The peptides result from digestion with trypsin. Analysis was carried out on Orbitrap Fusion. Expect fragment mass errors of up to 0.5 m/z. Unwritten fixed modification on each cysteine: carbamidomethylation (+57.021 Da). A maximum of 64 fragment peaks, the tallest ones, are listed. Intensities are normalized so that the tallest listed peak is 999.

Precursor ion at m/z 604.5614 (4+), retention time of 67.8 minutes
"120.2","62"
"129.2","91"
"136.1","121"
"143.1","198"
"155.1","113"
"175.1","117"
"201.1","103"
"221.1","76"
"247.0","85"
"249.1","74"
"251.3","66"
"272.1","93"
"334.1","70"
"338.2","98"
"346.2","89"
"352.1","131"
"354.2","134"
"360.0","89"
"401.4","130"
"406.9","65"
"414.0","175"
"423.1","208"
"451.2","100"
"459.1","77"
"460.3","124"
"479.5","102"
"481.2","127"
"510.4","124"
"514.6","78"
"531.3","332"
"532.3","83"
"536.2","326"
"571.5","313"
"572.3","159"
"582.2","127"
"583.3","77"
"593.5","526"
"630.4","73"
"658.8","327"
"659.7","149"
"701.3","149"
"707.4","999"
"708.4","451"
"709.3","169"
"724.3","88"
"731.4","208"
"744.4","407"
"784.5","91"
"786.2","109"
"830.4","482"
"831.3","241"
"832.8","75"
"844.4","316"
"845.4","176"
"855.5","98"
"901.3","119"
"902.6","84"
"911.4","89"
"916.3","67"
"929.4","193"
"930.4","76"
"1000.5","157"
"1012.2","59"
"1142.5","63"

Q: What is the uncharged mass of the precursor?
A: 2414.216 Da. Working: subtract the proton mass 1.00728 from the m/z, then multiply by 4.

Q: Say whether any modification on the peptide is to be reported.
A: None.

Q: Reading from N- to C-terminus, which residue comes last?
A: Arginine [R].

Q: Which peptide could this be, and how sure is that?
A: LTHEGYEVAVMDLLHPQVHAR
Probability: 0.99

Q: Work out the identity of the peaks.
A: 136.1 -> immonium Y | 175.1 -> y1 | 334.1 -> b3-H2O | 352.1 -> b3 | 354.2 -> y6++ | 479.5 -> y8++ | 481.2 -> b4 | 536.2 -> y9++ | 593.5 -> y10++ | 658.8 -> y11++ | 701.3 -> b6 | 707.4 -> y6 | 724.3 -> b19+++ | 744.4 -> y13++ | 784.5 -> y14-H2O++ | 786.2 -> b14++ | 830.4 -> b7 | 831.3 -> b7 isotope | 844.4 -> y7 | 845.4 -> y7 isotope | 911.4 -> b8-H2O | 929.4 -> b8 | 930.4 -> b8 isotope | 1000.5 -> b9 | 1142.5 -> y20-H2O++

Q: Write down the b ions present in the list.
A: b3, b4, b6, b7, b8, b9, b14 and b19.

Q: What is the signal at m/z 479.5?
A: m/z 479.5, ion y8++, the last 8 residues (LHPQVHAR), charge 2+.

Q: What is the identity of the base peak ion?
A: m/z 707.4 is assigned as y6, that is, the last 6 residues (PQVHAR), charge 1+.

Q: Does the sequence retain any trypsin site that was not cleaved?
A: None were missed.